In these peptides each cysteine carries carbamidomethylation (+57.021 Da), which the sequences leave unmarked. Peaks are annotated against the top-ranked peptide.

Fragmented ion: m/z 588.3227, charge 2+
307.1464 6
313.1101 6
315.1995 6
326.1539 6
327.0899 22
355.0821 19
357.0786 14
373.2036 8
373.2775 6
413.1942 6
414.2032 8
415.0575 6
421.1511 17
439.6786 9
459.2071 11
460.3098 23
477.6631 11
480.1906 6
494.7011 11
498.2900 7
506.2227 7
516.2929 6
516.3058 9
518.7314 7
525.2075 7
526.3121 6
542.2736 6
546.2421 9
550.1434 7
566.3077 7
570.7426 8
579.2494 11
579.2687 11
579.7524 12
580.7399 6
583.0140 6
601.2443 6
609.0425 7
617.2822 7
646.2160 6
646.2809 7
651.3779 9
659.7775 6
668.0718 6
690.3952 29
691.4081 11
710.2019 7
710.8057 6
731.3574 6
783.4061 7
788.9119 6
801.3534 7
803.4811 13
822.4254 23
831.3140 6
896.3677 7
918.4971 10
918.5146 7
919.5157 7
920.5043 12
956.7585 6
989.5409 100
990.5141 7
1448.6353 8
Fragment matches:
m/z 373.2775: y3+ +ILK
m/z 460.3098: y4+ +S
m/z 690.3952: y6+ +TE
m/z 803.4811: y7+ +L
m/z 918.5146: y8+ +D
m/z 989.5409: y9+ +A
m/z 459.2071: int DLTE
m/z 919.5157: y8+ M+1
Possible sequences:
1. SVADLTESILK | 99%
PTMs: none
Calculated mass: 1174.6445 Da
Mass error: -11.6 ppm
Bond coverage: 6 of 10
Precursor neutral mass: 1174.631 Da
Specificity: one end was not made by the enzyme
Order not fixed by the main ion series: S1-V2, T6-E7, I9-K11

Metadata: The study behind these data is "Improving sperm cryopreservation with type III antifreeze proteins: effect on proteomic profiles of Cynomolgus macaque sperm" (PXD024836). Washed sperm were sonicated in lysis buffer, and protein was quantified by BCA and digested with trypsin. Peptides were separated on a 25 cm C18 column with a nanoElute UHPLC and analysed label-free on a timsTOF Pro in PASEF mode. Digestion enzyme: trypsin. Acquisition was done on timsTOF Pro.